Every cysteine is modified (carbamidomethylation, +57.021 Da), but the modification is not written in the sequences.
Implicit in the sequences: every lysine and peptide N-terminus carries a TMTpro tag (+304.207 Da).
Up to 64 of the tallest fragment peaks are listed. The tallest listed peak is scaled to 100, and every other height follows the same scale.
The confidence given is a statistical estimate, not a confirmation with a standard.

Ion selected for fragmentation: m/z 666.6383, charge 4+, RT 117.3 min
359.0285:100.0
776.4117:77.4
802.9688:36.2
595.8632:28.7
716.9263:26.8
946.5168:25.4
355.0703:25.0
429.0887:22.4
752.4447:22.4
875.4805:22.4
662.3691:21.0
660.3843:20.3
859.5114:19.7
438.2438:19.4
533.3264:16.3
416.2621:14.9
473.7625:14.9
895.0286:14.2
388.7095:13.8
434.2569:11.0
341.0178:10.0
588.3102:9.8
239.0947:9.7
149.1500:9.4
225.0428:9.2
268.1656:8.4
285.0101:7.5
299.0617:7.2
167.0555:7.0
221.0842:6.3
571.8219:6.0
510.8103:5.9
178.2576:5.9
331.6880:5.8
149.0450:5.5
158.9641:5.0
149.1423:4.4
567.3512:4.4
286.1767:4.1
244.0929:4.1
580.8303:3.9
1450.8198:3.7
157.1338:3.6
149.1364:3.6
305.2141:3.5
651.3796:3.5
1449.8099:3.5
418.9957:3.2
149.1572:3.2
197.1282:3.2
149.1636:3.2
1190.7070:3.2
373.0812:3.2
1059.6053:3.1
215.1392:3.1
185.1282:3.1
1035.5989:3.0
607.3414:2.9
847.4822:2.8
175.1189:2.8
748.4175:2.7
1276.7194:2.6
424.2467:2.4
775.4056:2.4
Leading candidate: EVENVAITALEGLKGDLAGR
Reliability: secure
Mods: only the fixed ones
Monoisotopic mass: 2662.5151 Da
Precursor error: +3.4 ppm
Bond coverage: 16 of 19
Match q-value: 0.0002
Protein's organism: Mus musculus
Neutral mass: 2662.524 Da
Annotation: 776.4117 = b4; 802.9688 = y13++; 595.8632 = y9++; 716.9263 = y11++; 946.5168 = b6; 752.4447 = y12++; 875.4805 = b5; 662.3691 = b3; 660.3843 = y10++; 859.5114 = y14++; 533.3264 = b2; 416.2621 = y4; 895.0286 = y15++; 434.2569 = b1; 588.3102 = y6; 268.1656 = internal AIT-H2O; 510.8103 = y7++; 567.3512 = y8++; 286.1767 = internal AIT; 244.0929 = internal EN; 157.1338 = internal AI-CO; 305.2141 = whole tag; 651.3796 = y10-H2O++; 197.1282 = internal IT-H2O; 1059.6053 = b7; 215.1392 = internal IT; 185.1282 = internal AI; 847.4822 = a5; 175.1189 = y1; 748.4175 = a4

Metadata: In terms of species, the sample is from Mus musculus. Conditions of this sample: material: heart. Enzyme used for proteolysis: trypsin. MS2 spectra: HCD, acquired on Orbitrap Fusion Lumos.